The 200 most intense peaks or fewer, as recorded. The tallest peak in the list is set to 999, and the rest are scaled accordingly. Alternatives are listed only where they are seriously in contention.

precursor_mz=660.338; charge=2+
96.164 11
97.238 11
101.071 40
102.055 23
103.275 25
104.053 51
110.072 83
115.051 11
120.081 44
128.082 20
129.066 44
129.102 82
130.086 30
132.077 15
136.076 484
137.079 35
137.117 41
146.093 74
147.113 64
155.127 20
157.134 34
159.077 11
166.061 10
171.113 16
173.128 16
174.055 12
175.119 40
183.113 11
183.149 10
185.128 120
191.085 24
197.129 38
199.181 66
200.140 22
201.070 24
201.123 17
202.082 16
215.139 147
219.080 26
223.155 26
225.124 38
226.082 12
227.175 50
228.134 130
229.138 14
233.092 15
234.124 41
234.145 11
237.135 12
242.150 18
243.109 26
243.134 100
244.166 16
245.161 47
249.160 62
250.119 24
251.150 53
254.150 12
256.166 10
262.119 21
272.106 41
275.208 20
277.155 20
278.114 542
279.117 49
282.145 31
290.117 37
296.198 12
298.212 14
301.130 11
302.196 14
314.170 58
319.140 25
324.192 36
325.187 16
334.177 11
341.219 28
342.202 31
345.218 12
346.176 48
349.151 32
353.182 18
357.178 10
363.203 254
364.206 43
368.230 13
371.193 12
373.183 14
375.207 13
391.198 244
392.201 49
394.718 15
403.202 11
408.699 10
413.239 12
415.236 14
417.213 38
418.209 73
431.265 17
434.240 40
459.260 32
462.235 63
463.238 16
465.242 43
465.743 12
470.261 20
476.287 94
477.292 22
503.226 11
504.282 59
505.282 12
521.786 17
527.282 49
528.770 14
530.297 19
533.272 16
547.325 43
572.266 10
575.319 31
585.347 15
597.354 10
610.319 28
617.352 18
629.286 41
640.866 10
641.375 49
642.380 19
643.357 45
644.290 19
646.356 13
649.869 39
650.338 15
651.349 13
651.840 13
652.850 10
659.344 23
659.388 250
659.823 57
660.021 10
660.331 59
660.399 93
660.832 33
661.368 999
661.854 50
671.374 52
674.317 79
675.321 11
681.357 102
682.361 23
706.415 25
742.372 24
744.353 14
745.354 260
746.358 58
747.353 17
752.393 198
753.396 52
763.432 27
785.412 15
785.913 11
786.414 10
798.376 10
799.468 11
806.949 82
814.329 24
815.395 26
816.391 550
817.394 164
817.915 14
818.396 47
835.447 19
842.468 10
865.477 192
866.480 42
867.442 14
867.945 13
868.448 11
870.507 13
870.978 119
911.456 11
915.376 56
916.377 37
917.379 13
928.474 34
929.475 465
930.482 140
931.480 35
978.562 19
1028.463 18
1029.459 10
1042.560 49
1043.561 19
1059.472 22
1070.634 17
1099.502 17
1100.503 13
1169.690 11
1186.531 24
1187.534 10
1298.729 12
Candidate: GGYILAAM(ox)NVER(+10), high, 99%
PTMs: oxidation on M8 and a heavy SILAC label on R12
Formula: C50[13C]6H92N12[15N]4O18S
Explained intensity: 51%
Backbone bonds with an ion: 10 of 11
Order not fixed by the main ion series: none
Annotated peaks: 185.128 (y1); 314.170 (y2); 413.239 (y3); 527.282 (y4); 674.317 (y5); 745.354 (y6); 373.183 (y6^2); 816.391 (y7); 408.699 (y7^2); 929.475 (y8); 465.242 (y8^2); 1042.560 (y9); 521.786 (y9^2); 115.051 (b2); 278.114 (b3); 391.198 (b4); 504.282 (b5); 575.319 (b6); 646.356 (b7); 610.319 (y5-CH4SO); 681.357 (y6-CH4SO); 752.393 (y7-CH4SO); 798.376 (y7-H2O); 865.477 (y8-CH4SO); 911.456 (y8-H2O); 978.562 (y9-CH4SO); 250.119 (a3); 363.203 (a4); 476.287 (a5); 547.325 (a6); 191.085 (int(AM(ox)-CO)); 199.181 (int(IL-CO)); 219.080 (int(AM(ox))); 227.175 (int(IL)); 249.160 (int(YI-CO)); 256.166 (int(LAA)); 277.155 (int(YI)); 290.117 (int(AAM(ox))); 298.212 (int(ILA)); 334.177 (int(GYI)); 403.202 (int(LAAM(ox))); 102.055 (imm(E)); 104.053 (imm(M)); 136.076 (imm(Y)); 137.079 (imm(Y) isotope); 279.117 (b3 isotope); 364.206 (a4 isotope); 392.201 (b4 isotope); 465.743 (y8^2 isotope); 477.292 (a5 isotope); 505.282 (b5 isotope); 675.321 (y5 isotope); 682.361 (y6-CH4SO isotope); 746.358 (y6 isotope); 753.396 (y7-CH4SO isotope); 817.394 (y7 isotope); 818.396 (y7 2nd isotope); 866.480 (y8-CH4SO isotope); 930.482 (y8 isotope); 931.480 (y8 2nd isotope); 1043.561 (y9 isotope)

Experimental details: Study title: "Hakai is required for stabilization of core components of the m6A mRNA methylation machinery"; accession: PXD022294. The sample originates from Drosophila melanogaster. Conditions of this sample: strain: S2R+; material: cells; silac mix: Hakai knockdown (heavy) vs lacZ control knockdown (light), forward. Peptides were produced with trypsin as the protease. How were the spectra acquired? On Q Exactive Plus, using HCD.